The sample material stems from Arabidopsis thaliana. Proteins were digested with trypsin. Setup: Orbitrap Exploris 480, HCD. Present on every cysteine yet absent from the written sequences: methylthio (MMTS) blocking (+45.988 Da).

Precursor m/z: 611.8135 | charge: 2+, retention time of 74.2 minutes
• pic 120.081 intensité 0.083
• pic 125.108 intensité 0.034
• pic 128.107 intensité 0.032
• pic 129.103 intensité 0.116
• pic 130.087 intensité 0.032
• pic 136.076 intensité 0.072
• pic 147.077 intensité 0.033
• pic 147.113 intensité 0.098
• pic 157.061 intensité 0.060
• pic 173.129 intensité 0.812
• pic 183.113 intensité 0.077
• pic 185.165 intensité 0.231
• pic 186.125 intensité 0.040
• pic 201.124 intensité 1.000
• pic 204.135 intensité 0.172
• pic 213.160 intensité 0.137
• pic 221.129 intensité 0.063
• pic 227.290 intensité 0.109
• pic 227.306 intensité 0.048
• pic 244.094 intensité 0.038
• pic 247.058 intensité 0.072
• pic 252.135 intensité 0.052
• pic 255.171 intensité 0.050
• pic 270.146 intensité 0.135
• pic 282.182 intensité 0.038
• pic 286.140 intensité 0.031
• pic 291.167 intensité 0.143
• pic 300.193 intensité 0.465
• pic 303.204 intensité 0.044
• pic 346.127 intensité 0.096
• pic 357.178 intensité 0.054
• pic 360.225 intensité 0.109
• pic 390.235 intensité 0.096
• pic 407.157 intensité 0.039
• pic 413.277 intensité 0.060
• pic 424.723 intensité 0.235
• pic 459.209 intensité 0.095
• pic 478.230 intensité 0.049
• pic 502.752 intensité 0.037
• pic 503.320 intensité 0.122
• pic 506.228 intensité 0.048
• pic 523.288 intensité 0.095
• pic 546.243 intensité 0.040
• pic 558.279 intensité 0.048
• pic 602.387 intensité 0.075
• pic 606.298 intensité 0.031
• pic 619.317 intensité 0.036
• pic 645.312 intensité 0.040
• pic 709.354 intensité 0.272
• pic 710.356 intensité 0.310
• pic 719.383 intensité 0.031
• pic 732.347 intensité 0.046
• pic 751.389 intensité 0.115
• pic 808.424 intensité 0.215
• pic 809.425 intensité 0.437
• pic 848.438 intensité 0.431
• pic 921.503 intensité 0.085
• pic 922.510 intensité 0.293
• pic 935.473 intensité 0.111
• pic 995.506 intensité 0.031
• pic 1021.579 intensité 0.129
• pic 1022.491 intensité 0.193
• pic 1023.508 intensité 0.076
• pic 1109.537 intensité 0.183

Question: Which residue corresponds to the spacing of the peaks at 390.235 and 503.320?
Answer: The observed gap, 113.085, agrees with the residue mass of leucine or isoleucine (L/I), 113.084.

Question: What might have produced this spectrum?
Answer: LSSSPCVLVSGK (confidence 99%)

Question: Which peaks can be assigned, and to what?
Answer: 147.113: y1, 204.135: y2, 291.167: y3, 390.235: y4, 503.320: y5, 602.387: y6, 751.389: y7, 848.438: y8, 424.723: y8++, 935.473: y9, 1109.537: y11, 201.124: b2, 129.103: y1-H2O, 130.087: y1-NH3, 186.125: y2-H2O, 502.752: y10-H2O++, 183.113: b2-H2O, 270.146: b3-H2O, 357.178: b4-H2O, 173.129: a2, 185.165: int. VL-CO, 213.160: int. VL, 247.058: int. PC, 282.182: int. LVS-H2O, 300.193: int. LVS, 346.127: int. PCV, 459.209: int. PCVL, 558.279: int. PCVLV, 645.312: int. PCVLVS

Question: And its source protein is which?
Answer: Heat shock protein 90-5, chloroplastic (HSP90-5, Q9SIF2), residues 633 to 644; number of other genes with the same peptide: 7.

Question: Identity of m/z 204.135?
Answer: The ion y2 gives the peak at m/z 204.135; it corresponds to the last 2 residues (GK), charge 1+.

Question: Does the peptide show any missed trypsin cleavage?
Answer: No site was missed.